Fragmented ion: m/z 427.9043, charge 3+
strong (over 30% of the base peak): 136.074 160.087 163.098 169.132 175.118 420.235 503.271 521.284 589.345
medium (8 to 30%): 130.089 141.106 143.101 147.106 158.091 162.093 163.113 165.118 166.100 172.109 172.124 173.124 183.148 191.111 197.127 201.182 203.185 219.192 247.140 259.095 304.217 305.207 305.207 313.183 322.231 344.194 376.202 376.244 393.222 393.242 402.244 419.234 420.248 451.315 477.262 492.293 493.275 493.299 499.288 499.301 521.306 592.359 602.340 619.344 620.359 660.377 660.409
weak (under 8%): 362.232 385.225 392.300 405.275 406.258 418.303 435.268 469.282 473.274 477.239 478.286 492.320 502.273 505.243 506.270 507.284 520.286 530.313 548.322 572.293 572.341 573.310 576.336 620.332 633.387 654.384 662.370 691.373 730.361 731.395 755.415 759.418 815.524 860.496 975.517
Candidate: (+304.21)-DSLYPLNR (prob. 90%)
Molecular formula: C50[13C]7H92N15[15N]O17
Source protein: Alcohol dehydrogenase (TEU_01930, A0A097QRU3)
Position in protein: 398-405
Residues the ladder does not order: S2-L3, L6-N7
Fragment annotation: Y immonium 136.07, y(1)-NH3 158.09, y(1) 175.12, y(3)-NH3 385.23, y(3) 402.24, b(1) 420.24, y(4) 499.30, a(3) 592.36, b(3)-H2O 602.34, b(3) 620.36, y(5) 662.37

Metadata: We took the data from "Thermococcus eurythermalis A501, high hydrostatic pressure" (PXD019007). In terms of species, the sample is from Thermococcus eurythermalis. Recorded for this sample: strain: A501; material: cells; medium: Thermococcales rich medium; genome: CP008887-CP008888. Enzymatic digestion was performed using trypsin. Instrument: TripleTOF 5600.